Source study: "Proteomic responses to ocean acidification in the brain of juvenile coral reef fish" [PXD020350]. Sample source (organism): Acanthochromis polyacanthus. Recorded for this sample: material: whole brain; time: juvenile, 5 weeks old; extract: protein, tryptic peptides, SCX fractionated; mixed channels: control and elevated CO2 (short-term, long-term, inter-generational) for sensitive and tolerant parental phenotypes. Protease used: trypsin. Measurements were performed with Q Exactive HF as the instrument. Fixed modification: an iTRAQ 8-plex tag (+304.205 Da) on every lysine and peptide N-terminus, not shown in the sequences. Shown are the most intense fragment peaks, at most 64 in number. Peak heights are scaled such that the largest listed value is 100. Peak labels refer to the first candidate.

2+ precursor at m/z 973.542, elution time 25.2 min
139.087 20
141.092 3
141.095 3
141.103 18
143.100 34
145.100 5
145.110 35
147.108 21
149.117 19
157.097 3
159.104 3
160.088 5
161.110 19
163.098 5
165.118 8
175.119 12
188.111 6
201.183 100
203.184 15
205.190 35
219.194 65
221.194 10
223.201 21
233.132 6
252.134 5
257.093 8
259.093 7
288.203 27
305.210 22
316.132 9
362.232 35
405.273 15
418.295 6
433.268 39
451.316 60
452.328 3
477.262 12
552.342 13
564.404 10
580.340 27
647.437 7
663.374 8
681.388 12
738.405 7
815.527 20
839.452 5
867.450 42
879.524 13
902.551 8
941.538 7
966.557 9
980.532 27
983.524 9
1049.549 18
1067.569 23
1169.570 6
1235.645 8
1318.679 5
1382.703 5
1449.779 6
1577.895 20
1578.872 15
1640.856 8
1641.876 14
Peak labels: y1+ +K at 451.316, y2+ +I at 564.404, y5+ +PAM[Oxidation] at 879.524, y6+ +S at 966.557, b1+ +G at 362.232, b2+ +A at 433.268, b3+ +F at 580.340, b4+ +T at 681.388, b5+ +G at 738.405, b6+ +E at 867.450, b7+ +I at 980.532, b8+ +S at 1067.569, b10+ +PA at 1235.645, b11+ +M[Oxidation] at 1382.703, y3-CH4SO+ at 647.437, y5-CH4SO+ at 815.527, b4-H2O+ at 663.374, b8-H2O+ at 1049.549, a2+ at 405.273, a3+ at 552.342, a6+ at 839.452, int(PAM[Oxidation]) at 316.132, whole tag at 305.210
Match: GAFTGEISPAM[Oxidation]IK
Confidence: 99%
Alternative assignments: none close
Modifications: oxidation on M11
Formula: C73[13C]14H144N20[15N]2O25S
Matched intensity: 40%
Bonds covered: 11 of 12
Residues whose order the peaks leave open: P9-A10